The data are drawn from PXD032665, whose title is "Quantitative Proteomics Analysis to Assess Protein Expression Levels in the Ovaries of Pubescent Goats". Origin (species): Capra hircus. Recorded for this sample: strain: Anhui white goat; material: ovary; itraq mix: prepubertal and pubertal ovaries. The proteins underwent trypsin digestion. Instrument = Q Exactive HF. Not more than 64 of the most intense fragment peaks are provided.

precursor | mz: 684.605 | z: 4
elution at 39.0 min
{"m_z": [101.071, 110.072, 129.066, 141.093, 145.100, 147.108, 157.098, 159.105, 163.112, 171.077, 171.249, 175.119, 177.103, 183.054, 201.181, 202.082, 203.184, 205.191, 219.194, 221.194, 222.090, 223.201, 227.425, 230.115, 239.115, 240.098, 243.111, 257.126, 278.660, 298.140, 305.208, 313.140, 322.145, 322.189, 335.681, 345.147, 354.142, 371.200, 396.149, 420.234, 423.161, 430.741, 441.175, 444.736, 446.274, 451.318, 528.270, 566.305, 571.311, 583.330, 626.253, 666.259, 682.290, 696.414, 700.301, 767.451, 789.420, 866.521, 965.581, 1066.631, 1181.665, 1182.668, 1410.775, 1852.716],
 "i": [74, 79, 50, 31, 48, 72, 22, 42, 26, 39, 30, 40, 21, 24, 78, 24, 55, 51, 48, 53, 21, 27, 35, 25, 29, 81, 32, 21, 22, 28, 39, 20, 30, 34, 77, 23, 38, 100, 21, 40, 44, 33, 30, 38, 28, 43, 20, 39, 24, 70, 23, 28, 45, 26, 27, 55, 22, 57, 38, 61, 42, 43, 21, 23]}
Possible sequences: {"[iTRAQ8plex]-QQNSQGGFSSTQDTVVALHALSR": "90%"}
Modifications: an iTRAQ 8-plex tag on the N-terminus; Formula: C108[13C]7H187N36[15N]O40; Monoisotopic mass: 2734.3941 Da; Matched intensity: 29%; Bond coverage: 10 of 22; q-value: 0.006; Order not shown by the fragments: Q1-S10, T11-Q12, A20-S22
Identified fragments: 101.071 = Imm-Q, 110.072 = Imm-H, 175.119 = y(1), 243.111 = internal QGG, 322.189 = internal ALH, 446.274 = y(4), 566.305 = y(5)-NH3, 583.330 = y(5), 696.414 = y(6), 767.451 = y(7), 866.521 = y(8), 965.581 = y(9), 1066.631 = y(10), 1181.665 = y(11), 1182.668 = y(11) M+1, 1410.775 = y(13)